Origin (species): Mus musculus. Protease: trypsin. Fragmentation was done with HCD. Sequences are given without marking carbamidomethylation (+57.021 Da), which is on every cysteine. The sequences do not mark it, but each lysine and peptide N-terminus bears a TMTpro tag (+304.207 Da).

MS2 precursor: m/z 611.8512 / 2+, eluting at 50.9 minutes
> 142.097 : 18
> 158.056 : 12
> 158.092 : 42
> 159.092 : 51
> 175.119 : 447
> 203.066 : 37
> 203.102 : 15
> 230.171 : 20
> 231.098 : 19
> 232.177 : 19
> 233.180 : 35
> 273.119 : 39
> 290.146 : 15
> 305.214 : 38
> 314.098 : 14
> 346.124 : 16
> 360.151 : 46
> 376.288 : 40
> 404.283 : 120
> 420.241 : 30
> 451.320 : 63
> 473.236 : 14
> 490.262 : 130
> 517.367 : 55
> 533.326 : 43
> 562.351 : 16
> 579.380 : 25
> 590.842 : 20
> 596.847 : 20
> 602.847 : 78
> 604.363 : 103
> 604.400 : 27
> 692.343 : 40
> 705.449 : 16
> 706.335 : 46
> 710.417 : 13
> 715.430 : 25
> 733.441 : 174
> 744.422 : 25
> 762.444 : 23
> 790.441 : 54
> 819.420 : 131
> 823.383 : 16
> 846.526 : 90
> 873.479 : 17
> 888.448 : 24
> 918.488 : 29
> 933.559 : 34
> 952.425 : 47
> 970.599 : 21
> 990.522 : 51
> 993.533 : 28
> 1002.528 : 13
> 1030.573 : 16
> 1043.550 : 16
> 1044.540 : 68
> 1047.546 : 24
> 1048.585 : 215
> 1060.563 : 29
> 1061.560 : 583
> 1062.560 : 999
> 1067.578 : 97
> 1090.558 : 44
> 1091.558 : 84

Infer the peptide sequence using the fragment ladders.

Neutral precursor mass: 1221.688 Da, from m/z 611.8512 at charge 2+.

y series, reading in from the C-terminus, initial value water plus a proton (19.018):
y1 175.119: +156.101 = R
y2 290.146: +115.027 = D
y4 490.262: +200.116 = a mass that would fit L/I + S, or T + V
y6 706.335: +216.073 = a mass that would fit D + T, or E + S
y7 819.420: +113.085 = L/I
End of the y ladder to MH+: 403.28 = V with the terminal +304.21

b series | from N-terminus | start H+ (1.007):
b1 404.283: +403.276 = V with the terminal +304.21
b2 517.367: +113.084 = L/I
b3 604.400: +87.033 = S
b4 733.441: +129.041 = E
b5 846.526: +113.085 = L/I
b6 933.559: +87.033 = S
b7 1048.585: +115.026 = D
From the final b ion to the full peptide (MH+, water subtracted): 156.10 = R

The peptide comes out as VLSELSDR, calculated mass 1221.689 Da. Caveat: nothing in these steps tells L from I.

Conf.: 99%
Fragment matches:
* 158.092 = y1-NH3+
* 175.119 = y1+
* 273.119 = y2-NH3+
* 290.146 = y2+
* 305.214 = intact tag
* 360.151 = y3-NH3+
* 376.288 = a1+
* 404.283 = b1+
* 473.236 = y4-NH3+
* 490.262 = y4+
* 517.367 = b2+
* 602.847 = precursor-H2O++
* 604.400 = b3+
* 705.449 = a4+
* 706.335 = y6+
* 715.430 = b4-H2O+
* 733.441 = b4+
* 819.420 = y7+
* 846.526 = b5+
* 933.559 = b6+
* 1030.573 = b7-H2O+
* 1048.585 = b7+